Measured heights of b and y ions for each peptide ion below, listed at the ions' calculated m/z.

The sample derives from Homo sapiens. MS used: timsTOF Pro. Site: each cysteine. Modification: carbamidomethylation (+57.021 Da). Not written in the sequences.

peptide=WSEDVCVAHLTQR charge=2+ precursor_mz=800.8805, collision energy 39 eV
274.119	26	b2
303.178	19	y2
403.161	37	b3
404.225	91	y3
517.309	100	y4
518.188	65	b4
617.257	35	b5
654.368	71	y5
725.405	66	y6
777.287	29	b6
824.474	30	y7
876.356	23	b7
947.393	22	b8
984.504	79	y8
1083.573	17	y9
1084.452	27	b9
1197.536	18	b10
1198.600	66	y10
1327.642	5	y11
1414.674	14	y12
1426.642	6	b12

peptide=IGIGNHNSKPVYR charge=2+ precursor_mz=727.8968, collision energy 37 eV
338.182	40	y2
437.251	18	y3
534.303	15	y4
706.363	16	b7
749.430	100	y6
863.473	64	y7
921.490	66	b9
1000.532	49	y8

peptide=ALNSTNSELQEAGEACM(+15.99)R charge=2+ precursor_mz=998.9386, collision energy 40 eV
299.171	73	b3
322.154	60	y2
386.203	56	b4
482.185	92	y3
487.251	32	b5
553.222	90	y4
601.294	56	b6
682.265	37	y5
688.326	50	b7
739.286	100	y6
810.323	54	y7
817.369	37	b8
930.453	38	b9
939.366	85	y8
1058.511	10	b10
1067.424	42	y9
1180.509	33	y10
1187.554	52	b11
1258.591	22	b12
1309.551	53	y11
1396.583	63	y12
1510.626	9	y13
1698.706	21	y15

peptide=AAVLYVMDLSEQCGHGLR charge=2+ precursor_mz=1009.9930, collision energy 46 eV
242.150	84	b3
288.203	36	y2
345.224	53	y3
355.234	100	b4
482.283	35	y4
518.297	48	b5
539.305	51	y5
617.366	61	b6
699.336	41	y6
748.406	30	b7
827.394	58	y7
863.433	32	b8
956.437	34	y8
976.517	18	b9
1043.469	44	y9
1063.549	27	b10
1156.553	18	y10
1271.580	14	y11
1402.620	23	y12
1501.689	7	y13

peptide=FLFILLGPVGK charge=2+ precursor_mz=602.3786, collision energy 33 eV
204.134	34	y2
261.160	53	b2
303.203	20	y3
400.255	30	y4
408.228	26	b3
457.277	56	y5
521.312	23	b4
570.361	17	y6
683.445	100	y7
796.529	18	y8
943.598	33	y9

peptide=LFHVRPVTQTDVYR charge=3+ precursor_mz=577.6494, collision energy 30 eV
261.160	4	b2
327.198	28	b5++
338.182	47	y2
398.219	32	b3
425.258	21	b7++
437.251	52	y3
441.719	29	y7++
475.782	34	b8++
491.254	22	y8++
497.287	7	b4
539.780	21	y9++
539.811	9	b9++
552.278	52	y4
617.831	29	y10++
647.849	28	b11++
653.325	34	y5
653.388	18	b5
667.365	97	y11++
735.894	100	y12++
781.384	21	y6
809.428	33	y13++
849.509	4	b7
882.432	27	y7
950.557	7	b8
981.500	16	y8
1078.553	16	y9
1078.616	3	b9

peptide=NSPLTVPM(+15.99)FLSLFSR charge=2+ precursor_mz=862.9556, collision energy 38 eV
262.151	28	y2
299.135	58	b3
409.219	100	y3
412.219	50	b4
513.267	89	b5
522.303	42	y4
609.336	32	y5
612.335	30	b6
722.420	24	y6
856.423	28	b8
869.488	39	y7
1016.523	28	y8
1113.576	64	y9
1116.576	15	b10
1212.645	15	y10
1313.692	8	y11
1523.829	6	y13

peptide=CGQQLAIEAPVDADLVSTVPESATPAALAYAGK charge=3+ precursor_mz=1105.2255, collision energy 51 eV
204.134	80	y2
275.171	41	y3
346.118	49	b3
438.235	46	y4
509.272	57	y5
622.356	25	y6
673.851	100	y14++
693.393	55	y7
723.385	44	y15++
764.430	10	y8
861.483	51	y9
962.531	50	y10
1033.568	59	y11
1120.600	59	y12
1172.108	46	y24++
1207.626	46	y25++
1272.147	14	y26++
1328.689	18	y27++
1346.695	53	y14
1546.811	42	y16
1633.843	9	y17

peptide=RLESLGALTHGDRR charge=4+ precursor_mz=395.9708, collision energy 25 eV
252.138	46	y4++
270.192	28	b2
320.667	100	y5++
331.220	24	y2
364.208	40	b7++
371.191	65	y6++
399.235	38	b3
427.733	38	y7++
463.252	47	y8++
486.267	75	b4
491.762	75	y9++
503.268	12	y4
539.804	36	b10++
591.821	44	y11++
599.351	11	b5
640.327	34	y5
656.373	44	b6
727.410	14	b7
741.375	36	y6
854.459	17	y7

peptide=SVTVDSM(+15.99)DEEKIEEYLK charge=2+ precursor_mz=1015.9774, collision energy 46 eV
260.197	100	y2
288.155	78	b3
387.224	68	b4
423.260	93	y3
502.251	42	b5
552.303	84	y4
589.283	62	b6
681.345	68	y5
794.429	71	y6
922.524	36	y7
980.388	30	b9
1051.567	61	y8
1109.430	41	b10
1180.610	70	y9
1295.637	14	y10
1442.672	76	y11
1644.731	34	y13